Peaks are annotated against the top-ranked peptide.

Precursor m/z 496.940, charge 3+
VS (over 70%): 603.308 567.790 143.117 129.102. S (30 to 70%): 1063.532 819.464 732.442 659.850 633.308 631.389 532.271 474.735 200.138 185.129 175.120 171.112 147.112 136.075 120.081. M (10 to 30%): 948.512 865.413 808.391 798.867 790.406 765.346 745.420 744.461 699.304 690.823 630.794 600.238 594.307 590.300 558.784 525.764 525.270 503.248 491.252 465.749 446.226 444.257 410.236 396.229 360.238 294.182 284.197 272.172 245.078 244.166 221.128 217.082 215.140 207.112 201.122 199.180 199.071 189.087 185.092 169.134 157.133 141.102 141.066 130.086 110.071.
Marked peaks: 603.308 = y12(2+), 567.790 = y11(2+), 143.117 = a2, 532.271 = y10(2+), 819.464 = y8, 171.112 = b2, 659.850 = y13(2+), 732.442 = y7, 1063.532 = y10, 175.120 = y1, 631.389 = y6, 185.129 = internal LA, 157.133 = internal LA-CO, 284.197 = b3, 594.307 = y12-H2O(2+), 360.238 = y3, 199.071 = internal ES-H2O, 558.784 = y11-H2O(2+), 245.078 = internal DE, 948.512 = y9, 215.140 = internal TI, 465.749 = y9-H2O(2+), 217.082 = internal ES, 410.236 = y8(2+), 189.087 = internal ST
Sequence: GILAADESTGTIGKR
Confidence in the match: 0.90
Runners-up: nothing close
PTMs: none; Bonds covered: 10 of 14; Measured neutral mass: 1487.798 Da; Residues whose order the peaks leave open: G1-I2, G10-I12, G13-K14

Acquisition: Digestion was done with trypsin. Mass spectrometer Q Exactive HF, fragmentation HCD.